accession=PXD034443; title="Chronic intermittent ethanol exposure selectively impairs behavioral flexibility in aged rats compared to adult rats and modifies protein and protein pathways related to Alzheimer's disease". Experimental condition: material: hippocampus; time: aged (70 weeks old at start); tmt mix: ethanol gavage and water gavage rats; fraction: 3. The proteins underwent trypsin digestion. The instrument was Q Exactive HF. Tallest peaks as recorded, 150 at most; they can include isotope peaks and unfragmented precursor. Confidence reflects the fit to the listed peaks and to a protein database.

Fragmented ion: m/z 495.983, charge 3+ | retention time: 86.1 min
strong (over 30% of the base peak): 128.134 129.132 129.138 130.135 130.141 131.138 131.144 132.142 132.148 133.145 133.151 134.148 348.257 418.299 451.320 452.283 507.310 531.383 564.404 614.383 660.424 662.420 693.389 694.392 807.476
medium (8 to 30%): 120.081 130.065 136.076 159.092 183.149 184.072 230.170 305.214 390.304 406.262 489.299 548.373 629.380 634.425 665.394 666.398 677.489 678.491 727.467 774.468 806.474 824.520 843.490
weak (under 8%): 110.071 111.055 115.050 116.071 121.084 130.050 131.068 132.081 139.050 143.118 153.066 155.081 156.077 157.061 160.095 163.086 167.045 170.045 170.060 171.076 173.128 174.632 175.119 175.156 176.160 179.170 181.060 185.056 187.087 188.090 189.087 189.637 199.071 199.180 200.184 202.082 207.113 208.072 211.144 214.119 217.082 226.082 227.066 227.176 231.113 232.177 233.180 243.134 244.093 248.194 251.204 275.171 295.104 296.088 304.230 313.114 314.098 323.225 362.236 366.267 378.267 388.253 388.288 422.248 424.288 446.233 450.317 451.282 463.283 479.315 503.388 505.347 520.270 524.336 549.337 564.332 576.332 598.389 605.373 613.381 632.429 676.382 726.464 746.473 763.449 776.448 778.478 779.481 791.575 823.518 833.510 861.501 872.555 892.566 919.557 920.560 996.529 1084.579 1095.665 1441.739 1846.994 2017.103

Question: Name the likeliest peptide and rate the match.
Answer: [+304.2071]-FPLPIYK[+304.2071] (very high)

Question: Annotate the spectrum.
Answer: 451.320 (y1+) | 614.383 (y2+) | 727.467 (y3+) | 824.520 (y4+) | 452.283 (b1+) | 549.337 (b2+) | 662.420 (b3+) | 872.555 (b5+) | 424.288 (a1+) | 634.425 (a3+) | 120.081 (immonium F) | 136.076 (immonium Y) | 305.214 (intact tag) | 128.134 (reporter) | 129.132 (reporter) | 129.138 (reporter) | 130.135 (reporter) | 130.141 (reporter) | 131.138 (reporter) | 131.144 (reporter) | 132.142 (reporter) | 132.148 (reporter) | 133.145 (reporter) | 133.151 (reporter) | 134.148 (reporter) | 121.084 (immonium F isotope)
Likely also present: [+304.2071]-TTWLLLK[+304.2071] (3+), giving 507.310 (b2+) | 564.404 (y2+) | 677.489 (y3+) | 693.389 (b3+) | 806.474 (b4+) | 919.557 (b5+)